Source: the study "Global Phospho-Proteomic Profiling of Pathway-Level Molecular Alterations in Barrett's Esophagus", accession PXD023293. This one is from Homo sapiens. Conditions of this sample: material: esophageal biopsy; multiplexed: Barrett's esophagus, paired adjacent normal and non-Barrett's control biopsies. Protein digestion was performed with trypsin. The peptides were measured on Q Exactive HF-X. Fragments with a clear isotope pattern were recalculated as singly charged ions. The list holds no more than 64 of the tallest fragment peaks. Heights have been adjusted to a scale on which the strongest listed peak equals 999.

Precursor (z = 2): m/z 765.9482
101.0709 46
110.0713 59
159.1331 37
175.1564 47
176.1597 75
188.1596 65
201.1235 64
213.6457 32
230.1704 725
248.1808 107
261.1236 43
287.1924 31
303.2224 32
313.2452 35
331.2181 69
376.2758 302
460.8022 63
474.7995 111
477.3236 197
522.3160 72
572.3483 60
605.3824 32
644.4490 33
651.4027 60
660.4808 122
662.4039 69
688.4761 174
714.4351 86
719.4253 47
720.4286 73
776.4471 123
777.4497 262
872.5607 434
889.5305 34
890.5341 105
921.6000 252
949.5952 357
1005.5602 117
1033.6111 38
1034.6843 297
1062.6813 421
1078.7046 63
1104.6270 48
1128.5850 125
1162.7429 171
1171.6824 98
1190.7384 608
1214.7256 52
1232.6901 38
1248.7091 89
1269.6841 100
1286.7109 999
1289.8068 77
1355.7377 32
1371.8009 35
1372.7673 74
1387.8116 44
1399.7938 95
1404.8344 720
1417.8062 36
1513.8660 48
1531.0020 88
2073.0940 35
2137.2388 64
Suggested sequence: [TMT6plex]-GK[TMT6plex]LDGNQDLI (very high, 99%)
PTMs: a TMT 6/10/11-plex tag on the N-terminus and a TMT 6/10/11-plex tag on K2
Chemical formula: C61[13C]8H117N15[15N]2O21
Monoisotopic mass: 1529.8819 Da
Error: -0.0 ppm
Intensity explained: 29%
Bonds covered: 7 of 9
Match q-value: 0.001
From protein: Isocitrate dehydrogenase [NADP], mitochondrial (IDH2, P48735)
Taxon: Homo sapiens
Neutral mass: 1529.882 Da
Order not shown by the fragments: L3-D4, G5-N6
Interpreted peaks: 101.0709 -> immonium Q, 230.1704 -> intact tag, 287.1924 -> b1, 522.3160 -> b6++, 644.4490 -> b2, 872.5607 -> b4, 1171.6824 -> b7, 1269.6841 -> b8-NH3, 1286.7109 -> b8, 1371.8009 -> a9, 1399.7938 -> b9